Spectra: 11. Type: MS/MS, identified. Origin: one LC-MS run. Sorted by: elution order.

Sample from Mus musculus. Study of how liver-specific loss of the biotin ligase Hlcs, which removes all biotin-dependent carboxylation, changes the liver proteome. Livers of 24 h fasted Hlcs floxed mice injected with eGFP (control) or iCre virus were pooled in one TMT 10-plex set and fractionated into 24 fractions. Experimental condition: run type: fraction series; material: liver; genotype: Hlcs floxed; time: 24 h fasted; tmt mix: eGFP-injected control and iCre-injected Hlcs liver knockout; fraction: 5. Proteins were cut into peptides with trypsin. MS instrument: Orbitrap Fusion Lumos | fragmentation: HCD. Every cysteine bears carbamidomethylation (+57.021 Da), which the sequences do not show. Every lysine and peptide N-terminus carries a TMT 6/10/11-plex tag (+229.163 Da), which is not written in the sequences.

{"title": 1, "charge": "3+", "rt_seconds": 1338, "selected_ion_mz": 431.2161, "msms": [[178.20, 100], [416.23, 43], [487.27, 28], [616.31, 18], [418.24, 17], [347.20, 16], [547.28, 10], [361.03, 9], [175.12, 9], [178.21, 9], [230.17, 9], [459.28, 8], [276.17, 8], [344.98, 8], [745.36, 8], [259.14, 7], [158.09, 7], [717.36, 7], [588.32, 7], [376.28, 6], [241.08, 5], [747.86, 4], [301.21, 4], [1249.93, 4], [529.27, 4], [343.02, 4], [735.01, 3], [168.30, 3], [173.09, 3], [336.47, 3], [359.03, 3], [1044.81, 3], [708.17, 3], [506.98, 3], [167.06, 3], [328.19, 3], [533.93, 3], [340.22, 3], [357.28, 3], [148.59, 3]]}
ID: ADAEEEAATR (0.99)
Error: +0.8 ppm; Matched intensity: 53%; Bond coverage: 9 of 9; Organism: Mus musculus
Labelled peaks:
y1-17	158.09
int(AT)	173.09
y1	175.12
tag ion	230.17
y2-17	259.14
y2	276.17
b1	301.21
y3	347.20
b2	416.23
y4	418.24
a3	459.28
b3	487.27
y5-18	529.27
y5	547.28
a4	588.32
b4	616.31
a5	717.36
b5	745.36

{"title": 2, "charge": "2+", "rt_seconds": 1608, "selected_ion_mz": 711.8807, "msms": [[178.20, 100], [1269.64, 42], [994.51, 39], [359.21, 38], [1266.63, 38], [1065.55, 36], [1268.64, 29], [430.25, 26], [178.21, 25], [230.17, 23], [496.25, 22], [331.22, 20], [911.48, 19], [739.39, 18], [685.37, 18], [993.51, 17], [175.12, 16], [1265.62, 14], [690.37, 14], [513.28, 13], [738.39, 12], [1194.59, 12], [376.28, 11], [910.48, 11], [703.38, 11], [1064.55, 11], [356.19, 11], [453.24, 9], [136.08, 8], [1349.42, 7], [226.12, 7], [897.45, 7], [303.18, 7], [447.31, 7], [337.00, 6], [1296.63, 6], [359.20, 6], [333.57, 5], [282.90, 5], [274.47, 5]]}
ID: EAPGTPQPPGSR (0.90)
Error: +0.2 ppm; Matched intensity: 32%; Bond coverage: 5 of 11; Organism: Mus musculus
Labelled peaks:
y1	175.12
int(APG)	226.12
tag ion	230.17
a1	331.22
b1	359.21
b2	430.25
y5-17	496.25
y5	513.28
b5	685.37
y7	738.39
b7	910.48
y10	993.51
y11	1064.55

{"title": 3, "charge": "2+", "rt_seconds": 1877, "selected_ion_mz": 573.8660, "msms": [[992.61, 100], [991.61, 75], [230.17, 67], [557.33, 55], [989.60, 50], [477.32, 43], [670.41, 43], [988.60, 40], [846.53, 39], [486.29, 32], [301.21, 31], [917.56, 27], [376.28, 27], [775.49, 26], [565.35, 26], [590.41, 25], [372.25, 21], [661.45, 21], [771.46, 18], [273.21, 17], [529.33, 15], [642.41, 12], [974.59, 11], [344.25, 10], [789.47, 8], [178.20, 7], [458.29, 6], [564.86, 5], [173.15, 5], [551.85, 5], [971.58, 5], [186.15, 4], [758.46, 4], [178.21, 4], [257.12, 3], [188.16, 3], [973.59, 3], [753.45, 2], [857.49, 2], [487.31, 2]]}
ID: AANAITK (0.99)
Error: +0.0 ppm; Matched intensity: 61%; Bond coverage: 6 of 6; Organism: Mus musculus
Labelled peaks:
tag ion	230.17
int(ANA)	257.12
a1	273.21
b1	301.21
a2	344.25
b2	372.25
y1	376.28
a3	458.29
y2	477.32
b3	486.29
a4	529.33
b4	557.33
p-18^2+	564.86
p-17^2+	565.35
y3	590.41
a5	642.41
y4	661.45
b5	670.41
b6-18	753.45
y5-17	758.46
b6	771.46
y5	775.49
y6	846.53

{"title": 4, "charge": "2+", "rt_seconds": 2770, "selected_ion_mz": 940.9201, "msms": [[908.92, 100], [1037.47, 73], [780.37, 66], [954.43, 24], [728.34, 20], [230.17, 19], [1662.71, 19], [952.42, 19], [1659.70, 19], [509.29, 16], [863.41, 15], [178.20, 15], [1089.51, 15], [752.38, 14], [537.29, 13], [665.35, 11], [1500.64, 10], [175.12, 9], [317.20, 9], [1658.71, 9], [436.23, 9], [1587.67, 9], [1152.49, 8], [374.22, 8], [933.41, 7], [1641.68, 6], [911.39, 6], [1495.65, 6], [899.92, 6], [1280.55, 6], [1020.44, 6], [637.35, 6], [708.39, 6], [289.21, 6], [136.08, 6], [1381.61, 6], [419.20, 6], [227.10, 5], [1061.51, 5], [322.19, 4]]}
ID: SGYQDM(ox)PEYENFR (0.99)
Error: +0.4 ppm; Matched intensity: 78%; Bond coverage: 10 of 12; Organism: Mus musculus
Labelled peaks:
immonium Y	136.08
y1	175.12
tag ion	230.17
a1	289.21
b1	317.20
y2	322.19
b2	374.22
y3-17	419.20
y3	436.23
a3	509.29
b3	537.29
a4	637.35
b4	665.35
y5	728.34
a5	752.38
b5	780.37
b6-64	863.41
p-64^2+	908.92
y7	954.43
y8-64	1037.47
b8-64	1089.51
y9-64	1152.49
y10-64	1280.55
b10-64	1381.61
b11-64	1495.65
y12-64	1500.64

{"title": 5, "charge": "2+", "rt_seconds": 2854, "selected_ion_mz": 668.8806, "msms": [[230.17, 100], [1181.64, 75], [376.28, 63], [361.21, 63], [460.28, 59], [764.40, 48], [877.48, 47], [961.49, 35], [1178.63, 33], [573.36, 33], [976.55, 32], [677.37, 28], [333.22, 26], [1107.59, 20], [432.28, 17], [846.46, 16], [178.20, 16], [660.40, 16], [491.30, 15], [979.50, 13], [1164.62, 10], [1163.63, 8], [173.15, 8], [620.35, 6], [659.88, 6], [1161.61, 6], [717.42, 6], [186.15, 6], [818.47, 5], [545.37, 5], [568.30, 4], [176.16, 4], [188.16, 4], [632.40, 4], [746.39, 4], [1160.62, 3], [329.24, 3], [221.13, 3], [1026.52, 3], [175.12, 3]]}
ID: MVLSGEDK (0.99)
Error: -0.5 ppm; Matched intensity: 74%; Bond coverage: 7 of 7
Labelled peaks:
tag ion	230.17
a1	333.22
b1	361.21
y1	376.28
a2	432.28
b2	460.28
y2	491.30
a3	545.37
b3	573.36
y3	620.35
a4	632.40
p-18^2+	659.88
b4	660.40
y4	677.37
b5	717.42
y5-18	746.39
y5	764.40
a6	818.47
b6	846.46
y6	877.48
b7	961.49
y7	976.55

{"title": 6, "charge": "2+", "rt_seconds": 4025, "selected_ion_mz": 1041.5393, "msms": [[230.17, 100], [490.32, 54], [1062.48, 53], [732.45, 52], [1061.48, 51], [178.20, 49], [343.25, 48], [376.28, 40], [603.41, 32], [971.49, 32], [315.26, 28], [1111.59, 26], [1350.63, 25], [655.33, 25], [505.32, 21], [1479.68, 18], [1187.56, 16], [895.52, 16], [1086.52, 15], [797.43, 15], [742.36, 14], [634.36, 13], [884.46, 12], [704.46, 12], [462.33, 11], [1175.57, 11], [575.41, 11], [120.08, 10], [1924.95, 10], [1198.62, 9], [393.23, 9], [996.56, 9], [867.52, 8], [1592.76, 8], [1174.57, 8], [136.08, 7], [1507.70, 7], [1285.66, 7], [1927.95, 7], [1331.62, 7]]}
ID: LFLEYTDSSYEEK (0.99)
Error: +1.4 ppm; Matched intensity: 72%; Bond coverage: 12 of 12; Organism: Mus musculus
Labelled peaks:
immonium F	120.08
immonium Y	136.08
tag ion	230.17
a1	315.26
b1	343.25
y1	376.28
a2	462.33
b2	490.32
y2	505.32
a3	575.41
b3	603.41
y3	634.36
a4	704.46
b4	732.45
y4	797.43
a5	867.52
y5	884.46
b5	895.52
y6	971.49
b6	996.56
y7	1086.52
b7	1111.59
y8	1187.56
b8	1198.62
b9	1285.66
y9	1350.63
y10	1479.68
y11	1592.76

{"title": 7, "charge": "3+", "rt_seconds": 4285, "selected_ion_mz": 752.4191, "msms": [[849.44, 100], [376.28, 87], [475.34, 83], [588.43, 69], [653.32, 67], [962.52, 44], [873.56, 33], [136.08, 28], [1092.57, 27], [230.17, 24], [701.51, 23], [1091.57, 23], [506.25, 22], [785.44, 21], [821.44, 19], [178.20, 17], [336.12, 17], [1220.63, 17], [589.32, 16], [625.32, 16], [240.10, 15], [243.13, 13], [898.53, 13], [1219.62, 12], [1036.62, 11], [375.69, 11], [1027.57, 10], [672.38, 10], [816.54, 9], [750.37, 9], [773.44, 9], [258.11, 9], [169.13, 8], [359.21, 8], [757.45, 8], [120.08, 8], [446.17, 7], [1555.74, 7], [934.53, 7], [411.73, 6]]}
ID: EM(ox)FPVIEQYGDILVK (0.99)
Error: +1.3 ppm; Matched intensity: 91%; Bond coverage: 14 of 14
Labelled peaks:
immonium F	120.08
immonium Y	136.08
tag ion	230.17
int(EQ-18)	240.10
int(IE)	243.13
int(EQ)	258.11
int(YGD)	336.12
b1	359.21
y1	376.28
y2	475.34
b2	506.25
y3	588.43
b3-64	589.32
a3	625.32
b3	653.32
y4	701.51
b4	750.37
b5-64	785.44
y5	816.54
a5	821.44
b5	849.44
y6	873.56
b6-64	898.53
a6	934.53
b6	962.52
b7-64	1027.57
y7	1036.62
b7	1091.57
b7 isotope	1092.57
b8	1219.62
b8 isotope	1220.63

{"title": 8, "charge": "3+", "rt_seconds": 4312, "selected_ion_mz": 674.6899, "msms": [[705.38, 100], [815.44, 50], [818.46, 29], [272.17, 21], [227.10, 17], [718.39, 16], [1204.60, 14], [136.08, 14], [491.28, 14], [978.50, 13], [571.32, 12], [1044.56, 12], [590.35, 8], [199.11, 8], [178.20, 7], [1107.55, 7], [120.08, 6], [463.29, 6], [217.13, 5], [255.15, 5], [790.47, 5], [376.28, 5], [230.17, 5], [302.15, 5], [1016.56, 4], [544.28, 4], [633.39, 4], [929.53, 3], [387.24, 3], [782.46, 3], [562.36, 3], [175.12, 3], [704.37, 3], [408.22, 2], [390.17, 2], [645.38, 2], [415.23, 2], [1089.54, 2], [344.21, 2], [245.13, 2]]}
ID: GGFVDLPEYPFGLEPR (0.99)
Error: +0.9 ppm; Matched intensity: 93%; Bond coverage: 12 of 15; Organism: Mus musculus
Labelled peaks:
immonium F	120.08
immonium Y	136.08
y1	175.12
int(PE-28)	199.11
int(PF-28)	217.13
int(PE)	227.10
tag ion	230.17
int(PF)	245.13
y2-17	255.15
y2	272.17
int(PFG)	302.15
b2	344.21
int(PEY)	390.17
y7^2+	408.22
int(PFGL)	415.23
a3	463.29
b3	491.28
int(PFGLE)	544.28
a4	562.36
y5	571.32
b4	590.35
b5	705.38
y6	718.39
a6	790.47
y7	815.44
b6	818.46
y8	978.50
a8	1016.56
b8	1044.56
y9-18	1089.54
y9	1107.55
y10	1204.60

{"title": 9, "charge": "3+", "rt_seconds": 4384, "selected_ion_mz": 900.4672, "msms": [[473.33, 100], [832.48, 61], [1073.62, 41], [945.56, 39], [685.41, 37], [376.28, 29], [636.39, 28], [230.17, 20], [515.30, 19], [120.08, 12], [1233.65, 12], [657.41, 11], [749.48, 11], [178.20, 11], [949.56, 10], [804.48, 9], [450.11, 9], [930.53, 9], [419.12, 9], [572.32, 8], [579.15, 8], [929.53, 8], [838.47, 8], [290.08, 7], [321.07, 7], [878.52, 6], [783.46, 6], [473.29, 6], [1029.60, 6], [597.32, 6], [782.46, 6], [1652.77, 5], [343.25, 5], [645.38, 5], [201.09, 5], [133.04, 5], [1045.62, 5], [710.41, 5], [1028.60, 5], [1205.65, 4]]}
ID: LGDGLFLQCCEEVAELYPK (0.99)
Error: +1.7 ppm; Matched intensity: 86%; Bond coverage: 14 of 18; Organism: Mus musculus
Labelled peaks:
immonium F	120.08
immonium C(cam)	133.04
int(AE)	201.09
tag ion	230.17
int(CE)	290.08
int(CC)	321.07
b1	343.25
y1	376.28
int(CEE)	419.12
int(CCE)	450.11
y2	473.33
b3	515.30
b4	572.32
int(CCEE)	579.15
y3	636.39
a5	657.41
b5	685.41
y4	749.48
a6	804.48
b6	832.48
y5	878.52
b7	945.56
y6	949.56
a8	1045.62
b8	1073.62
a9	1205.65
b9	1233.65

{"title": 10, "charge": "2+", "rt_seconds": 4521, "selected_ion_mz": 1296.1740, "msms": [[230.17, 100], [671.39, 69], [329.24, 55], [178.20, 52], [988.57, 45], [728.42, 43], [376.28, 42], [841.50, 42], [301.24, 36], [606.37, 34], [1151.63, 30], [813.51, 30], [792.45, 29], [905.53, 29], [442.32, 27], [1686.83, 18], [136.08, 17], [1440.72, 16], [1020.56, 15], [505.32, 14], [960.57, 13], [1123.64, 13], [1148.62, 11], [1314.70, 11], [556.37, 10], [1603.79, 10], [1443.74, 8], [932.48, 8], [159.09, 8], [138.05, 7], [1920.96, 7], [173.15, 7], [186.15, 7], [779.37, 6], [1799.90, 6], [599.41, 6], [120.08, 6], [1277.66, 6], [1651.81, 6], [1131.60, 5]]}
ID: VINDGLFYYEQDLWTEK (0.99)
Error: -1.0 ppm; Matched intensity: 90%; Bond coverage: 16 of 16; Organism: Mus musculus
Labelled peaks:
immonium F	120.08
immonium Y	136.08
immonium W	159.09
tag ion	230.17
a1	301.24
b1	329.24
y1	376.28
b2	442.32
y2	505.32
b3	556.37
y3	606.37
b4	671.39
b5	728.42
y4	792.45
a6	813.51
b6	841.50
y5	905.53
y12^2+	932.48
a7	960.57
b7	988.57
y6	1020.56
a8	1123.64
y7-17	1131.60
y7	1148.62
b8	1151.63
y8	1277.66
b9	1314.70
y9	1440.72
b10	1443.74
y10	1603.79
b12	1686.83
b13	1799.90
y13	1920.96

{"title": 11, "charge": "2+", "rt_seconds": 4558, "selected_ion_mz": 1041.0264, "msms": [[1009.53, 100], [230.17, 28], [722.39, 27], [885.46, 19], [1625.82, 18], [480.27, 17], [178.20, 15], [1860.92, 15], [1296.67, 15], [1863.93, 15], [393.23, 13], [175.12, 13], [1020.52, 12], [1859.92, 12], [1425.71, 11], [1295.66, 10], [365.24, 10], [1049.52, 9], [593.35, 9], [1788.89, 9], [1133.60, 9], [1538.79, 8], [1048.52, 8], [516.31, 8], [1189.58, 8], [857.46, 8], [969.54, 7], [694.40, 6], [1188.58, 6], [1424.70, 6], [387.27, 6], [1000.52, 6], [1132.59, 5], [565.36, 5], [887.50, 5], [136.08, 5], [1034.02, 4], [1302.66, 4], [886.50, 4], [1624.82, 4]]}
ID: YSLEYYM(ox)GLAEELVR (0.99)
Error: -0.4 ppm; Matched intensity: 52%; Bond coverage: 10 of 14
Labelled peaks:
immonium Y	136.08
y1	175.12
tag ion	230.17
a1	365.24
y3	387.27
b1	393.23
b2	480.27
y4	516.31
a3	565.36
b3	593.35
a4	694.40
b4	722.39
a5	857.46
b5	885.46
y8	886.50
y9-64	969.54
a6	1020.52
b6	1048.52
b6 isotope	1049.52
b8-64	1188.58
b8-64 isotope	1189.58
y11-64	1295.66
y11-64 isotope	1296.67
y12-64	1424.70
y14-64	1624.82